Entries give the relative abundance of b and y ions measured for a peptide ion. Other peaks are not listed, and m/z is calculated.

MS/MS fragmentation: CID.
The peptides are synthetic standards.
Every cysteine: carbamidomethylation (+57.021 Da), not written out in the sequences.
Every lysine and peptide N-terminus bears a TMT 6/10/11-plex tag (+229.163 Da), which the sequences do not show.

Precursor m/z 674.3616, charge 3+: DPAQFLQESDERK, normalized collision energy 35
266.692 8 y2 2+
331.213 30 y3 2+
345.197 21 b1
376.276 8 y1
432.243 8 y5 2+
442.250 1 b2
513.287 4 b3
532.377 2 y2
560.793 2 y7 2+
617.335 4 y8 2+
641.346 11 b4
661.419 5 y3
690.870 3 y9 2+
754.899 3 y10 2+
788.414 8 b5
790.418 3 y11 2+
823.405 6 b12 2+
838.944 100 y12 2+
863.478 2 y5
901.498 7 b6
992.521 2 y6
1029.557 2 b7
1120.580 1 y7
1158.599 5 b8
1360.658 10 b10
1489.701 2 b11

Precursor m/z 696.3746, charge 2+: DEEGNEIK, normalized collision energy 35
345.197 74 b1
376.276 99 y1
474.240 57 b2
489.360 86 y2
524.280 4 y7 2+
603.282 69 b3
618.402 41 y3
660.304 44 b4
732.445 18 y4
774.347 28 b5
789.467 100 y5
903.389 97 b6
918.509 64 y6
1016.473 92 b7
1047.552 50 y7

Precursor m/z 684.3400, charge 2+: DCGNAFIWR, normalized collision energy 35
345.197 41 b1
346.698 5 y5 2+
361.198 10 y2
474.282 13 y3
505.228 11 b2
512.245 1 y8 2+
562.249 6 b3
621.351 13 y4
676.292 29 b4
692.388 9 y5
747.329 49 b5
806.431 8 y6
863.452 21 y7
894.398 100 b6
1007.482 94 b7
1023.483 64 y8
1193.561 24 b8

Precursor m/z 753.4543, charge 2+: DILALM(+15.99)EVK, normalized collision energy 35
345.197 57 b1
376.276 61 y1
458.281 51 b2
475.344 69 y2
571.365 84 b3
604.387 33 y3
642.402 100 b4
755.486 6 b5
864.506 39 y5
902.522 19 b6
935.543 41 y6
1031.564 34 b7
1048.627 31 y7
1130.633 37 b8
1161.711 25 y8